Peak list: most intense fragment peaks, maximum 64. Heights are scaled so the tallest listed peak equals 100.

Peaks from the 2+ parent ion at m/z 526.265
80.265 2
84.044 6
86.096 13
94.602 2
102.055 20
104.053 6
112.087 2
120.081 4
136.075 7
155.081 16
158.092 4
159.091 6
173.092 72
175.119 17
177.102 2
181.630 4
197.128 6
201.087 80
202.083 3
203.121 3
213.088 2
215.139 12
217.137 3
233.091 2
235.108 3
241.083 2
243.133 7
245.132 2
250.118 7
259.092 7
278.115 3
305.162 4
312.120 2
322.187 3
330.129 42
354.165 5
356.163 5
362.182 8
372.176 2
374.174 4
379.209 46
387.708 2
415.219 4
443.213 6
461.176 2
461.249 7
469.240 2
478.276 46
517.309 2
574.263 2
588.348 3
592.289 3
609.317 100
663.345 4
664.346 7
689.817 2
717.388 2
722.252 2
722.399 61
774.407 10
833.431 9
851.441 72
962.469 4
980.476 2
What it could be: {"AEEIMVGFR": 0.99}
Formula: C46H74N12O14S
Share of listed intensity explained: 87%
Backbone bonds with an ion: 8 of 8
Neutral mass: 1050.515 Da
Order not fixed by the main ion series: none
Peak annotations: 84.044 = Imm-E-H2O; 86.096 = Imm-L/I; 102.055 = Imm-E; 104.053 = Imm-M; 112.087 = Imm-R-NH3; 120.081 = Imm-F; 158.092 = y1-NH3; 173.092 = a2; 175.119 = y1; 201.087 = b2; 215.139 = EI-CO internal; 217.137 = IM-CO internal; 241.083 = EE-H2O internal; 243.133 = EI internal; 245.132 = IM internal; 259.092 = EE internal; 305.162 = y5++; 312.120 = b3-H2O; 322.187 = y2; 330.129 = b3; 354.165 = EEI-H2O internal; 356.163 = EIM-H2O internal; 362.182 = y3-NH3; 372.176 = EEI internal; 374.174 = EIM internal; 379.209 = y3; 415.219 = a4; 443.213 = b4; 461.249 = y4-NH3; 478.276 = y4; 592.289 = y5-NH3; 609.317 = y5; 722.399 = y6; 833.431 = y7-H2O; 851.441 = y7; 962.469 = y8-H2O; 980.476 = y8

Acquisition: Derived from Arabidopsis thaliana. The sample: genotype: DCS3 overexpression (HA tag); treatment: immunoprecipitation bait DCS3 (HA tag). Proteolysis was carried out with trypsin. MS/MS on Orbitrap Fusion, fragmentation by HCD.